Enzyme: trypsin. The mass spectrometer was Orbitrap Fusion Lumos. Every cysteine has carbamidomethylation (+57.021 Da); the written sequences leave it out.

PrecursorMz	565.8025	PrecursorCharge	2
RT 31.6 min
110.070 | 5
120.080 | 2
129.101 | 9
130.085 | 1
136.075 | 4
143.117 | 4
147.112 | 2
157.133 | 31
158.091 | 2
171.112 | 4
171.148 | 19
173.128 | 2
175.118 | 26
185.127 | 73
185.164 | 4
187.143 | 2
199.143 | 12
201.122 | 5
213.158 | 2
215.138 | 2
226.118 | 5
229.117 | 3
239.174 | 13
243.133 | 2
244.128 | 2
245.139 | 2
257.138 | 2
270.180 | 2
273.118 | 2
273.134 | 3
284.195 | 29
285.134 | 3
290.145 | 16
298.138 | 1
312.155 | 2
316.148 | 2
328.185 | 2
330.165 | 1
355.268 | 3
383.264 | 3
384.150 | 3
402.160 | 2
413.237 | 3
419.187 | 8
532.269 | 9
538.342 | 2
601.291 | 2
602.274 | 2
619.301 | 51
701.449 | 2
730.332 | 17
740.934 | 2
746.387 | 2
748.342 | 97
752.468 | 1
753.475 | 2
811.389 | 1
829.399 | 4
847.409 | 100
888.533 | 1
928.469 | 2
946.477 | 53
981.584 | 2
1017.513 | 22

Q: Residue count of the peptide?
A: Residues: 10.

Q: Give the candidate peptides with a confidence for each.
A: LAVVESLEDR (almost certain, 99%)

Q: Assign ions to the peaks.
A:
y(7)+: 847.41
y(6)+: 748.34
b(2)+: 185.13
y(8)+: 946.48
y(5)+: 619.30
a(2)+: 157.13
b(3)+: 284.20
y(1)+: 175.12
y(9)+: 1017.51
internal-VV-CO: 171.15
y(6)-H2O+: 730.33
y(2)+: 290.15
internal-VV: 199.14
y(4)+: 532.27
y(3)+: 419.19
internal-SL: 201.12
y(7)-H2O+: 829.40
internal-AV-CO: 143.12
internal-AV: 171.11
internal-VE: 229.12
a(4)+: 355.27
b(4)+: 383.26
internal-LE: 243.13
internal-AVV: 270.18
y(1)-NH3+: 158.09
internal-SL-CO: 173.13
internal-VVE: 328.19
y(5)-H2O+: 601.29
internal-LE-CO: 215.14
y(8)-H2O+: 928.47
internal-ESL-H2O: 312.16
y(2)-NH3+: 273.12
internal-VES: 316.15
y(3)-NH3+: 402.16
y(5)-NH3+: 602.27
internal-VES-H2O: 298.14
internal-ESL: 330.17

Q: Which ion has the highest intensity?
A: You are looking at y(7)+ at m/z 847.409, which corresponds to the last 7 residues (VESLEDR), charge 1+.

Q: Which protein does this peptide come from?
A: Transcriptional regulator, TetR family (Fjoh_4925, A5FA47), residues 90 to 99.

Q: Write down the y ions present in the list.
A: y1, y2, y3, y4, y5, y6, y7, y8 and y9.